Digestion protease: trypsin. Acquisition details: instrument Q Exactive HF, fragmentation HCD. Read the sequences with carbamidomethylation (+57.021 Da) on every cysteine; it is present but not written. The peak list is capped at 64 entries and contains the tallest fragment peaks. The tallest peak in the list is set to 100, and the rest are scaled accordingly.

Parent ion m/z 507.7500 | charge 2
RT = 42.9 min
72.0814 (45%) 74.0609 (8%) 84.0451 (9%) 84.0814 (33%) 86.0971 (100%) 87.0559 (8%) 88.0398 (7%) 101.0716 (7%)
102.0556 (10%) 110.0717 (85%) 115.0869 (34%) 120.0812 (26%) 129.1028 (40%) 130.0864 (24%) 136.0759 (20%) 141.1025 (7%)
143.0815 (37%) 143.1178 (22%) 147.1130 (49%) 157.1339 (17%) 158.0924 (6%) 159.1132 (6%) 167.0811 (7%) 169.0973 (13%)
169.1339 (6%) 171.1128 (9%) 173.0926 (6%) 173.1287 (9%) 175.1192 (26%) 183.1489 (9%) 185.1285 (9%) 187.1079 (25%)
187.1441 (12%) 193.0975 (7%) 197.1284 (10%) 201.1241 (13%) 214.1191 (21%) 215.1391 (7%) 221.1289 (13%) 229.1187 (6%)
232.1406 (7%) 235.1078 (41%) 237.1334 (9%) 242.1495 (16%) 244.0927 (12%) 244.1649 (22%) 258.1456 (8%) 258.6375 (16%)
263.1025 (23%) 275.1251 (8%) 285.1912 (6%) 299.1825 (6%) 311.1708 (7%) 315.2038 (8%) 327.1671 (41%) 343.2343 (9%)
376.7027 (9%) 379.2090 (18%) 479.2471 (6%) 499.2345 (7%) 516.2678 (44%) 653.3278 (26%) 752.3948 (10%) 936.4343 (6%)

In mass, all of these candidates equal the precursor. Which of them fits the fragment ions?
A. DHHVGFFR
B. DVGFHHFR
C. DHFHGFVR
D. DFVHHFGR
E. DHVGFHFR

(D)

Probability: 99%
Identified fragments: 72.0814 = immonium V, 88.0398 = a1, 110.0717 = immonium H, 120.0812 = immonium F, 158.0924 = y1-NH3, 175.1192 = y1, 232.1406 = y2, 235.1078 = a2, 258.6375 = y4++, 263.1025 = b2, 327.1671 = y5++, 376.7027 = y6++, 379.2090 = y3, 499.2345 = b4, 516.2678 = y4, 653.3278 = y5, 752.3948 = y6